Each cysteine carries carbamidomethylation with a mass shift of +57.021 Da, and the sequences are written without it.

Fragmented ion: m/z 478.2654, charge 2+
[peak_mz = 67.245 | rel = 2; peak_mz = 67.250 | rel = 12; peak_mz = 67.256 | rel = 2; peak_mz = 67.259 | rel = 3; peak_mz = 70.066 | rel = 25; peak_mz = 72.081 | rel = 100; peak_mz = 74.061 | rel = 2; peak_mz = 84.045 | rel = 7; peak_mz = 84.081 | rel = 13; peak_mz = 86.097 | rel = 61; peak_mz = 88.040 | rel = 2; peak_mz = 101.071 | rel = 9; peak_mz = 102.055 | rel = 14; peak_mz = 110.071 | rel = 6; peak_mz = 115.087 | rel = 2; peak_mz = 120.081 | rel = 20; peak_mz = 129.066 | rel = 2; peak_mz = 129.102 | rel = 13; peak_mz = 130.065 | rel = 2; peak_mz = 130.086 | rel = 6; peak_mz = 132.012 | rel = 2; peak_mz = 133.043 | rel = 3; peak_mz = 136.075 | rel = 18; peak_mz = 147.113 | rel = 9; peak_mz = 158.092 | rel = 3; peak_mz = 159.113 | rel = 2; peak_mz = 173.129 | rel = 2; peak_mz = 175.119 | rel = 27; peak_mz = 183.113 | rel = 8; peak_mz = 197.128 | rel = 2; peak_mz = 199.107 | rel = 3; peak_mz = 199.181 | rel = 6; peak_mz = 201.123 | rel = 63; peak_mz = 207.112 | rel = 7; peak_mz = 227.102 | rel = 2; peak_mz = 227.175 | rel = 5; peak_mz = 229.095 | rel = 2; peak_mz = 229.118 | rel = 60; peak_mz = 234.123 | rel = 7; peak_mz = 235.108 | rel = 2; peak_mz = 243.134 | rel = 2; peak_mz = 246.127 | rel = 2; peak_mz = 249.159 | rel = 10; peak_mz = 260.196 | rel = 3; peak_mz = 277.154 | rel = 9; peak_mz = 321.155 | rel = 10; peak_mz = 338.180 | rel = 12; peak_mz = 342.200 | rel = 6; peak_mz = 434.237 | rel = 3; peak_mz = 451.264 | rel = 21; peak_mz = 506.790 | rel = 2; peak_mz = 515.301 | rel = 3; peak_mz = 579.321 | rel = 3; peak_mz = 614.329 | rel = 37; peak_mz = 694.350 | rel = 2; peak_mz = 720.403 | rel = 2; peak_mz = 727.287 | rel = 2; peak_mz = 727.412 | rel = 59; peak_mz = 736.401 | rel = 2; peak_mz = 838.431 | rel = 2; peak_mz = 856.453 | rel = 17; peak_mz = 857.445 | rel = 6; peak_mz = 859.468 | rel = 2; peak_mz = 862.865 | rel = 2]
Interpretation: VELYLYR (confidence 99%)
Mods: none; Elemental formula: C46H70N10O12; Calculated mass: 954.5175 Da; Bonds covered: 6 of 6; From protein: Nuclear factor NF7 (TGGT1_248810, S7V0H2); Protein positions: 229-235; Order taken from the database: none
Assignments: imm(V) (72.08), imm(E-H2O) (84.05), imm(L/I) (86.10), imm(E) (102.06), imm(Y) (136.08), y1-NH3 (158.09), y1 (175.12), a2 (201.12), b2 (229.12), internal EL (243.13), internal LY-CO (249.16), internal LY (277.15), y2-NH3 (321.16), y2 (338.18), b3 (342.20), y3-NH3 (434.24), y3 (451.26), y4 (614.33), y5 (727.41), y6 (856.45)

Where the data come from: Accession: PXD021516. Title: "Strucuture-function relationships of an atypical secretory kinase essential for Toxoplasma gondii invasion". The sample was sourced from Toxoplasma gondii GT1. Proteolytic enzyme: trypsin. The spectra were recorded on Q Exactive Plus.